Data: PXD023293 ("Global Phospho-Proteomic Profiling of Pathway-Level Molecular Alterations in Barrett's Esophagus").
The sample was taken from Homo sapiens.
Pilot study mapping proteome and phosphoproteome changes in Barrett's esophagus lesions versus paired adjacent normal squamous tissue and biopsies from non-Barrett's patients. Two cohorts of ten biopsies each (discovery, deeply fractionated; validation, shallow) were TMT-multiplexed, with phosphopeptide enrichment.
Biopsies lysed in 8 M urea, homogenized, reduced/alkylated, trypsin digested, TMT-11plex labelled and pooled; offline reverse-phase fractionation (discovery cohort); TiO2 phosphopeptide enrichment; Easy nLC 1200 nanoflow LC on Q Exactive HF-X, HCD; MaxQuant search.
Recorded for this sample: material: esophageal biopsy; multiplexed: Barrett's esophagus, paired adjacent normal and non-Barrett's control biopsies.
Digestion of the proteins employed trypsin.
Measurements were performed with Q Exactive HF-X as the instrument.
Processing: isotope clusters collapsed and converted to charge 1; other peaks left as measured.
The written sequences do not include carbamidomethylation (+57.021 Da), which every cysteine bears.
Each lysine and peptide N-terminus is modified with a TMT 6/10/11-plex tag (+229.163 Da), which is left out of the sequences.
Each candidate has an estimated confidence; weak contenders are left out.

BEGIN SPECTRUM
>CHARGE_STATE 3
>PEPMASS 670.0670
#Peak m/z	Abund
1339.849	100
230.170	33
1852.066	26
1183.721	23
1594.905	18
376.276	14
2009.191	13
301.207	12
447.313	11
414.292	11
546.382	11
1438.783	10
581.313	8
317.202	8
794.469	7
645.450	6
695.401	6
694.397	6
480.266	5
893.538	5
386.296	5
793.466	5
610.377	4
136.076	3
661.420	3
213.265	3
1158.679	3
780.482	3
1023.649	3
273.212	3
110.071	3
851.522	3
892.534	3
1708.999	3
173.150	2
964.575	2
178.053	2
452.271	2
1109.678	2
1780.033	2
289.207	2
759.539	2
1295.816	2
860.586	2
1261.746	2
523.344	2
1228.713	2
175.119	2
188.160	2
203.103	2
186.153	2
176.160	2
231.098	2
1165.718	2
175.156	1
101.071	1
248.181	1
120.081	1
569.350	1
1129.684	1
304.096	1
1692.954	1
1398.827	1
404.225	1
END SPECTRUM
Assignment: AIPCKEAGLSFK (firm, 99%)
Calculated mass: 2007.1796 Da | Precursor mass error: -0.2 ppm | Intensity explained: 26% | Bonds covered: 7 of 11 | Protein's organism: Homo sapiens | Neutral mass: 2007.179 Da | Order not shown by the fragments: P3-E6, G8-L9
Peak identities: 120.081: F immonium | 230.170: intact tag | 273.212: a1 | 301.207: b1 | 376.276: y1 | 386.296: a2 | 414.292: b2 | 523.344: y2 | 610.377: y3 | 780.482: y5 | 851.522: y6 | 1228.713: b7 | 1398.827: b9 | 1594.905: y10